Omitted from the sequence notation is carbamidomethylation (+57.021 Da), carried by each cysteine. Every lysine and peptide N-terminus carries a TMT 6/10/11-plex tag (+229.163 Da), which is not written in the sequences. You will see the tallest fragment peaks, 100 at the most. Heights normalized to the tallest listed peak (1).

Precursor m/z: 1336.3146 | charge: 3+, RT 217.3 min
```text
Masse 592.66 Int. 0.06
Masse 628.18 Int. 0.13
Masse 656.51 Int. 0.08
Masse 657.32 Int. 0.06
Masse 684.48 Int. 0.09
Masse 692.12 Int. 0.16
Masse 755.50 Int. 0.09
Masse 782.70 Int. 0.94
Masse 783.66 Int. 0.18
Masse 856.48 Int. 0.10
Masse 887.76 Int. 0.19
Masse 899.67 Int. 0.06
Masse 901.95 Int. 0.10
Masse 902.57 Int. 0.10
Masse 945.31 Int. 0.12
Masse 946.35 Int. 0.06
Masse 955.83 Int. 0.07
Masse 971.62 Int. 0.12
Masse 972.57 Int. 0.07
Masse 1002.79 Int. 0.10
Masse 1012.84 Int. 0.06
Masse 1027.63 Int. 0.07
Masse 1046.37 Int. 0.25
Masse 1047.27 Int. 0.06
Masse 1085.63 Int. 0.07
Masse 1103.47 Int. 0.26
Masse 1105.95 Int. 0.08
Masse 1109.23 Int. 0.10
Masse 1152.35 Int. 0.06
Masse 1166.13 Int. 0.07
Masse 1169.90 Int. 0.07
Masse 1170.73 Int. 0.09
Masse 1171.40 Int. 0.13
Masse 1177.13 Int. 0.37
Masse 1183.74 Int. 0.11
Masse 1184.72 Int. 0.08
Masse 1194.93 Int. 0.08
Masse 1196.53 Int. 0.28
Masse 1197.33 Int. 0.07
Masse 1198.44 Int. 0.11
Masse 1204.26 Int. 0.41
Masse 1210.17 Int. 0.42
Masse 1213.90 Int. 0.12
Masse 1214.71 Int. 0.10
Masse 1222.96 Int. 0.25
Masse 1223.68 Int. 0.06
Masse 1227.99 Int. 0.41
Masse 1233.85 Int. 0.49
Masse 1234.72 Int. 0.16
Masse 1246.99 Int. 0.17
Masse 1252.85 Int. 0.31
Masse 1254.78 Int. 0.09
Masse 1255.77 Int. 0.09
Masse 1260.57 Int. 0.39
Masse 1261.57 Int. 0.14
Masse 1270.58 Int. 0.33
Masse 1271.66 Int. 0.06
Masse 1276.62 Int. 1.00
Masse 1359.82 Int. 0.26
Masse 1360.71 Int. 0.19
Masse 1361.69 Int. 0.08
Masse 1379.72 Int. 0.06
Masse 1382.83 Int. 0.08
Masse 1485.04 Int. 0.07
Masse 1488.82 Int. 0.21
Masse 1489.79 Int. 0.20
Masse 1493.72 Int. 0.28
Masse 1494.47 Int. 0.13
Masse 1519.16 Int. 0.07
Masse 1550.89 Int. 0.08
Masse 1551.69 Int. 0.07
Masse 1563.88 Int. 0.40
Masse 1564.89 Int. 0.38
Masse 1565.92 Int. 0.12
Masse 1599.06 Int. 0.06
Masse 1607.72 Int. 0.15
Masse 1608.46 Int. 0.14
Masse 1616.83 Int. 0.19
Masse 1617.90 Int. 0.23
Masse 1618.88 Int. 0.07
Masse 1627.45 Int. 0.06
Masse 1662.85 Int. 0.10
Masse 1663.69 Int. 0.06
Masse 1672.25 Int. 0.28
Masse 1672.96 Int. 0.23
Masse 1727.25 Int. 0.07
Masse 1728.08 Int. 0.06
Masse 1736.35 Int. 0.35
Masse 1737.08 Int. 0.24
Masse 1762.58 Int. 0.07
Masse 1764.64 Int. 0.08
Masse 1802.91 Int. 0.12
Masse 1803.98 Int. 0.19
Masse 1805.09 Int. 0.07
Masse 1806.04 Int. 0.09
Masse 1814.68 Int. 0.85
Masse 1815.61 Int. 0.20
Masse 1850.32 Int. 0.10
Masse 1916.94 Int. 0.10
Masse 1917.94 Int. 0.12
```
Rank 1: AALAQATDCEVEQWNSDDPIPSKDLEQGVAGAY
Posterior probability: 0.99
Modifications: only the fixed ones
Theoretical neutral mass: 4005.9308 Da
Cleavages seen: 19 of 32
Organism: Rattus norvegicus
Neutral mass: 4005.922 Da
Termini: one end was not made by the enzyme
Residues the ladder does not order: A1-Q5, C9-V11, S16-D17, P21-S22, Q27-G28, V29-Y33
Peak assignments: 656.51: a5 | 684.48: b5 | 755.50: b6 | 782.70: y13++ | 856.48: b7 | 887.76: y15++ | 945.31: y16++ | 971.62: b8 | 972.57: b8 iso1 | 1002.79: y17++ or b16++ | 1046.37: y18++ | 1166.13: b19++ | 1196.53: y20++ | 1213.90: b20-H2O++ | 1222.96: b20++ | 1260.57: b10 or y21++ | 1359.82: b11 | 1360.71: b11 iso1 | 1379.72: y11 | 1488.82: b12 | 1489.79: b12 iso1 | 1493.72: b23++ | 1519.16: y25++ | 1550.89: b24++ | 1563.88: y13 | 1564.89: y13 iso1 | 1607.72: b25++ | 1616.83: b13 | 1672.25: b26++ | 1764.64: b28++ | 1802.91: b14 | 1916.94: b15 | 1917.94: b15 iso1

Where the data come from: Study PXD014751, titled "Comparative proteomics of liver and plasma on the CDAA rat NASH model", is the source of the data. Sample species: Rattus norvegicus. Proteolytic enzyme: trypsin. Spectra from Orbitrap Fusion Lumos, fragmentation method CID. Low-resolution MS/MS; allow 0.5 m/z on fragment masses.